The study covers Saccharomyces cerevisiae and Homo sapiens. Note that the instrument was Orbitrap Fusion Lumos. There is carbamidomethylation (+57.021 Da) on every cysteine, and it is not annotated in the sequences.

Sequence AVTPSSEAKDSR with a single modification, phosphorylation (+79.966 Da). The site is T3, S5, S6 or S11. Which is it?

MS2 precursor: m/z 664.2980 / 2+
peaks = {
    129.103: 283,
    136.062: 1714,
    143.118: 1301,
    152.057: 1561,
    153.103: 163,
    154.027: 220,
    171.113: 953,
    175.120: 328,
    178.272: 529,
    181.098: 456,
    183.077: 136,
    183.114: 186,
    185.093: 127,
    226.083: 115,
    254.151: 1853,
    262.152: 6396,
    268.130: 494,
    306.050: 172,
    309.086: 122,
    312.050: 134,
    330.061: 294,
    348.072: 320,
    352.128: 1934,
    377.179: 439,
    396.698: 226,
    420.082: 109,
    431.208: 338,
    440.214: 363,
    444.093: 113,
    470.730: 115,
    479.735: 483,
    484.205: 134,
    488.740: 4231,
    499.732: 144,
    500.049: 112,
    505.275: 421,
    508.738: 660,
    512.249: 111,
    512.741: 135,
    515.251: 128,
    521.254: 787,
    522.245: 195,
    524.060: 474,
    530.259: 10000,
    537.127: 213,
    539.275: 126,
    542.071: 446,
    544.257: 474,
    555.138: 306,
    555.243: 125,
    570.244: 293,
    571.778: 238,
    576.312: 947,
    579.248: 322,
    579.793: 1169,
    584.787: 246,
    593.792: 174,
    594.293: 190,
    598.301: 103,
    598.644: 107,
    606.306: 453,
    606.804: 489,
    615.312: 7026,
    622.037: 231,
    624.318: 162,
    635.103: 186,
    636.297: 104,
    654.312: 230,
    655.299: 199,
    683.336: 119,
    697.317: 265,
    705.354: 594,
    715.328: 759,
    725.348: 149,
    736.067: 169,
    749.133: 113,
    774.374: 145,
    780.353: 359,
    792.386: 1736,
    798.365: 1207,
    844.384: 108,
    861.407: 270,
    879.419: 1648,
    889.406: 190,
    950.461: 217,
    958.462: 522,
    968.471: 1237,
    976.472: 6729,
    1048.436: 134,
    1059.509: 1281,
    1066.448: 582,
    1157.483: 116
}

The modification lies on T3, hence AVT(+79.97)PSSEAKDSR. Placement on T3 fits b3 at 352.128, y9²⁺ at 488.740 and y9 at 976.472; placement on S5 does not. The site that agrees with b3 at 352.128, y9²⁺ at 488.740 and y9 at 976.472 is T3 and not S6. The site that agrees with y2 at 262.152, y9²⁺ at 488.740 and y9 at 976.472 is T3 and not S11.

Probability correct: 0.99
Fragment ions: [(530.259, "y10-H3PO4²⁺"), (615.312, "precursor-H3PO4²⁺"), (976.472, "y9"), (262.152, "y2"), (488.740, "y9²⁺"), (352.128, "b3"), (254.151, "b3-H3PO4"), (792.386, "y7"), (879.419, "y8"), (143.118, "a2"), (1059.509, "y10-H3PO4"), (968.471, "b10-H3PO4"), (579.793, "y11-H3PO4²⁺"), (171.113, "b2"), (576.312, "y5"), (705.354, "y6"), (1066.448, "b10"), (958.462, "y9-H2O"), (479.735, "y9-H2O²⁺"), (377.179, "y3"), (505.275, "y4"), (440.214, "y8²⁺"), (431.208, "y8-H2O²⁺"), (175.120, "y1"), (579.248, "y10²⁺"), (570.244, "y10-H2O²⁺"), (861.407, "y8-H2O"), (654.312, "b7-H3PO4"), (396.698, "y7²⁺"), (655.299, "precursor-H2O²⁺"), (153.103, "b2-H2O"), (725.348, "b8-H3PO4"), (774.374, "y7-H2O"), (1048.436, "b10-H2O"), (185.093, "PS internal"), (1157.483, "y10")]